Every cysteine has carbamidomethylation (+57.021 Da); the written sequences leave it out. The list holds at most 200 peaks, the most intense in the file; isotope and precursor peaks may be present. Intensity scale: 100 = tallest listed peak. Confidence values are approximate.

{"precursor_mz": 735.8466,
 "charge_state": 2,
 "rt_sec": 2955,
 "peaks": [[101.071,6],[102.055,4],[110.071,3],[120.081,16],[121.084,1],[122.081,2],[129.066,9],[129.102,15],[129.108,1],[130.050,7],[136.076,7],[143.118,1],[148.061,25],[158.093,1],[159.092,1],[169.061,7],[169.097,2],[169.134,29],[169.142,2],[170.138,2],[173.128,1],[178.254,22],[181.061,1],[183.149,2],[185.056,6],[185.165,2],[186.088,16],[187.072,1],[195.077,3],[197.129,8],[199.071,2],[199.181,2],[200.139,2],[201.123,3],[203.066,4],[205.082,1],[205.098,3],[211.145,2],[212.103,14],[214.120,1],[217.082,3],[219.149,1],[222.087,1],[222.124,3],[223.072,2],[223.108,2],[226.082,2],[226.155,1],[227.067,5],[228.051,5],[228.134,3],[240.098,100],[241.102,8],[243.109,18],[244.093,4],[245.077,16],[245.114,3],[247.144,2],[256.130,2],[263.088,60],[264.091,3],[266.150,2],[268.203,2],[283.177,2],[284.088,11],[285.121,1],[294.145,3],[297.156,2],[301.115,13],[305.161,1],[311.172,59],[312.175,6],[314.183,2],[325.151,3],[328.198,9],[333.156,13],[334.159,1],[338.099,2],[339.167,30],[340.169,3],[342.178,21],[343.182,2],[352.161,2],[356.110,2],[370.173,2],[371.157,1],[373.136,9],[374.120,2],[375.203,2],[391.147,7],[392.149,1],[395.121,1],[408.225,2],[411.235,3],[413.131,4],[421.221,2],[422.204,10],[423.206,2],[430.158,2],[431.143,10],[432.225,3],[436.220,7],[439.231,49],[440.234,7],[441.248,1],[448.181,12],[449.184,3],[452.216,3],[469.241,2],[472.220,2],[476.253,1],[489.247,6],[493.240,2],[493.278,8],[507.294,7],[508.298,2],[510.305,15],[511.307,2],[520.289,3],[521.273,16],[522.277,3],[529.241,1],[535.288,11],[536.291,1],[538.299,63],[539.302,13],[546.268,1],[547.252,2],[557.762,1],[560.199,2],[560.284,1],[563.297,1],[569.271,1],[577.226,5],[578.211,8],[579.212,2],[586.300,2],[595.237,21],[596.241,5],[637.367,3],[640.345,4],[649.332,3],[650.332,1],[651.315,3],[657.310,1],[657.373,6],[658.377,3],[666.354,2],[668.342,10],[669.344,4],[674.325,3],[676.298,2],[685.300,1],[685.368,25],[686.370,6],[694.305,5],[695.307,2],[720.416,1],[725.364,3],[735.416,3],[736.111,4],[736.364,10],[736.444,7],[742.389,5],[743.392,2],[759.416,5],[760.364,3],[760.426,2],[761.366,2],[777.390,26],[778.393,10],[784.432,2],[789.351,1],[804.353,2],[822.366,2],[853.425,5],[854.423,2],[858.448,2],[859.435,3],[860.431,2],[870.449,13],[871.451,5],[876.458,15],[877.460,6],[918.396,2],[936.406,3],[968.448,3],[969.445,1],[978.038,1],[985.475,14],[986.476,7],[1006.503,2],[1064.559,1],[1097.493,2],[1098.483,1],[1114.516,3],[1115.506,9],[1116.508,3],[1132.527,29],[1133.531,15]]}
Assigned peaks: b(2) at 240.098, int. PVNQV at 538.299, y(2) at 263.088, a(3) at 311.172, int. PVNQ at 439.231, b(3) at 339.167, int. VP-CO at 169.134, y(10) at 1132.527, b(7) at 777.390, int. PVNQVF at 685.368, y(1) at 148.061, int. VNQ at 342.178, y(5) at 595.237, int. NQ at 243.109, int. GQ at 186.088, immonium F at 120.081, y(2)-H2O at 245.077, b(8) at 876.458, y(10) iso1 at 1133.531, a(2) at 212.103, int. GQD at 301.115, int. FGQ at 333.156, int. PVNQV iso1 at 539.302, int. FGQD at 448.181, b(5) at 535.288, y(4)-NH3 at 431.143, b(7) iso1 at 778.393, y(3)-H2O at 373.136, y(10)-NH3 at 1115.506, y(5)-NH3 at 578.211, b(2) iso1 at 241.102, int. VP at 197.129, int. PVNQ iso1 at 440.234, b(4) at 436.220, y(3) at 391.147, y(1)-H2O at 130.050, a(5) at 507.294, int. PVNQVF iso1 at 686.370, a(3) iso1 at 312.175, int. NQVF at 489.247, b(8) iso1 at 877.460, immonium Q at 101.071, y(5)-H2O at 577.226, y(6) at 694.305, y(5) iso1 at 596.241, int. QD at 244.093, immonium E at 102.055, b(3) iso1 at 340.169, b(6) at 649.332, y(8) at 936.406, y(10)-H2O at 1114.516, y(2) iso1 at 264.091, b(8)-NH3 at 859.435, int. QV at 228.134, int. QVFG at 432.225, int. FG at 205.098, int. FGQD iso1 at 449.184, b(7)-NH3 at 760.364, y(10)-NH3 iso1 at 1116.508, y(3)-NH3 at 374.120, int. VNQ iso1 at 343.182, y(4)-H2O at 430.158, y(8)-H2O at 918.396, int. VF at 247.144, a(4) at 408.225, y(6)-H2O at 676.298, a(5) iso1 at 508.298, int. VP-CO iso1 at 170.138, b(8)-H2O at 858.448, y(7)-H2O at 804.353, y(7) at 822.366, int. QV-CO at 200.139, b(7)-NH3 iso1 at 761.366, int. QVF at 375.203, y(5)-NH3 iso1 at 579.212, b(2)-NH3 at 223.072, y(6) iso1 at 695.307, b(9)-NH3 at 1006.503, b(8)-NH3 iso1 at 860.431, int. FGQ iso1 at 334.159, int. VF-CO at 219.149, b(5) iso1 at 536.291, int. VN at 214.120, b(6) iso1 at 650.332, int. GQ-CO at 158.093, y(3) iso1 at 392.149, int. VNQV at 441.248, immonium F iso1 at 121.084, b(2)-H2O at 222.087
Candidate: [Gln->pyro-Glu]-QQVPVNQVFGQDE (99%)
Modified residues: cyclisation to pyroglutamate on the N-terminus
Chemical formula: C64H95N17O23
Monoisotopic mass: 1469.6787 Da
Precursor error: -0.0 ppm
Share of listed intensity explained: 70%
Cleavages seen: 10 of 12
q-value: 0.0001

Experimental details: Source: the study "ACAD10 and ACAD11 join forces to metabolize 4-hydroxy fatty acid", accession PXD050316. The sample was taken from Homo sapiens. Conditions of this sample: material: cell lysate affinity pull-down; extract: anti-HA pull-down. For digestion, Glu-C was used. How were the spectra acquired? On Orbitrap Fusion Lumos, using HCD.